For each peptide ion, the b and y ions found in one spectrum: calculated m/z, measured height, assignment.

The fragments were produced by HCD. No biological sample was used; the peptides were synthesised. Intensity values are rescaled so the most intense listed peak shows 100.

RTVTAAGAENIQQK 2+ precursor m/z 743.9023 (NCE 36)
BEGIN PEAKS
147.113 ... 19.8 y1
275.171 ... 16.7 y2
329.188 ... 5.6 b7²⁺
357.224 ... 1.8 b3
364.706 ... 8.5 b8²⁺
403.230 ... 8.5 y3
429.227 ... 5.9 b9²⁺
458.272 ... 3.4 b4
486.249 ... 6.7 b10²⁺
516.314 ... 5.1 y4
529.309 ... 11.8 b5
542.791 ... 8.1 b11²⁺
600.346 ... 21.0 b6
630.357 ... 1.9 y5
657.368 ... 23.8 b7
728.405 ... 34.7 b8
830.437 ... 3.2 y7
857.448 ... 53.3 b9
887.458 ... 2.0 y8
958.495 ... 2.0 y9
971.490 ... 100.0 b10
1084.575 ... 40.0 b11
1130.580 ... 2.2 y11
1212.633 ... 41.9 b12
1229.648 ... 1.8 y12
1340.692 ... 7.2 b13
END PEAKS

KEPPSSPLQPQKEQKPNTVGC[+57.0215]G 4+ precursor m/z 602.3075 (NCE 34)
BEGIN PEAKS
236.070 ... 50.2 y2
258.145 ... 16.7 b2
270.145 ... 3.0 b5²⁺
293.091 ... 17.7 y3
355.198 ... 17.6 b3
362.187 ... 15.5 b7²⁺
392.160 ... 2.9 y4
418.729 ... 7.9 b8²⁺
452.250 ... 9.6 b4
482.759 ... 7.6 b9²⁺
531.285 ... 3.1 b10²⁺
539.282 ... 11.8 b5
594.305 ... 10.8 y16³⁺
595.314 ... 8.7 b11²⁺
609.301 ... 27.9 y11²⁺
626.314 ... 100.0 b6
638.674 ... 7.9 b17³⁺
659.362 ... 8.8 b12²⁺
672.357 ... 3.4 b18³⁺
673.330 ... 2.8 y12²⁺
704.303 ... 14.5 y7
721.856 ... 52.0 y13²⁺
723.367 ... 13.1 b7
723.883 ... 6.5 b13²⁺
724.387 ... 5.3 b20³⁺
787.912 ... 2.9 b14²⁺
832.398 ... 5.7 y8
836.451 ... 33.6 b8
842.428 ... 2.4 y15²⁺
890.954 ... 4.8 y16²⁺
957.508 ... 5.0 b17²⁺
960.457 ... 2.5 y9
964.510 ... 14.8 b9
1089.499 ... 2.7 y10
1189.621 ... 2.5 b11
1217.594 ... 3.1 y11
END PEAKS

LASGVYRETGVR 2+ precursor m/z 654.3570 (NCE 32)
BEGIN PEAKS
175.119 ... 100.0 y1
185.128 ... 43.6 b2
272.160 ... 7.9 b3
274.187 ... 1.7 y2
329.182 ... 11.1 b4
331.209 ... 10.9 y3
359.204 ... 1.7 y6²⁺
428.250 ... 8.2 b5
432.257 ... 55.0 y4
440.735 ... 8.1 y7²⁺
490.270 ... 5.5 y8²⁺
518.780 ... 12.5 y9²⁺
561.299 ... 34.2 y5
562.296 ... 22.5 y10²⁺
597.815 ... 16.3 y11²⁺
747.415 ... 11.7 b7
876.457 ... 29.2 b8
880.464 ... 2.5 y7
977.505 ... 8.6 b9
1034.526 ... 16.4 b10
1133.595 ... 40.6 b11
END PEAKS